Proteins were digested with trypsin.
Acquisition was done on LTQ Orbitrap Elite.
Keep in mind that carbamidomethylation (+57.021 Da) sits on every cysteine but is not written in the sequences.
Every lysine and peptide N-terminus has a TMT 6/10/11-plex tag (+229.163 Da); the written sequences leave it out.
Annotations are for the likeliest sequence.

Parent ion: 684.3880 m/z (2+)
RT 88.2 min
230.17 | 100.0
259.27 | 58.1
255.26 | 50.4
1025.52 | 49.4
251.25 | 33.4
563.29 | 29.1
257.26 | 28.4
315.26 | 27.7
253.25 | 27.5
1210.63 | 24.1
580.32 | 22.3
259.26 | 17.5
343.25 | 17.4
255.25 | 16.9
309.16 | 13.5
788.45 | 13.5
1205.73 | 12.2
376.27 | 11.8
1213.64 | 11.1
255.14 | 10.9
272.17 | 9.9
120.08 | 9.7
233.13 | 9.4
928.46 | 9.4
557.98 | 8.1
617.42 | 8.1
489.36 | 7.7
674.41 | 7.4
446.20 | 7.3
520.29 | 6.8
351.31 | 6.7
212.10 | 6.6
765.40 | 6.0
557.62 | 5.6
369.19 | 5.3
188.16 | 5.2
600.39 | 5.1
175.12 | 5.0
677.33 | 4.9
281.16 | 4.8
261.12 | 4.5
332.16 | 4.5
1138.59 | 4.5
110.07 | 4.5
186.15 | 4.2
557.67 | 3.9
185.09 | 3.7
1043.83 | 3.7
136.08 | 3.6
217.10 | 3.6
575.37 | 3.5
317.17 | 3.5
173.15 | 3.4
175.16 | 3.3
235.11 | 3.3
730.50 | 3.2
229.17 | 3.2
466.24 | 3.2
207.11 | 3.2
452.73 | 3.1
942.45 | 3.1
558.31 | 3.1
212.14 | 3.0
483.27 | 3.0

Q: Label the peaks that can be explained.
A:
y1 175.12
y2 272.17
y4 483.27
y5 580.32
y7 765.40
y8 928.46
y9 1025.52
b1 343.25
b4 674.41
b5 788.45
y2-NH3 255.14
y3-NH3 369.19
y4-NH3 466.24
y5-NH3 563.29
y6-NH3 677.33
a1 315.26
a3 575.37
int. NPP 309.16
int. PYA 332.16
int. PYAN 446.20
imm(Y) 136.08
whole tag 230.17

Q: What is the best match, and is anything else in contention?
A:
1. LPYANPPNPR	99%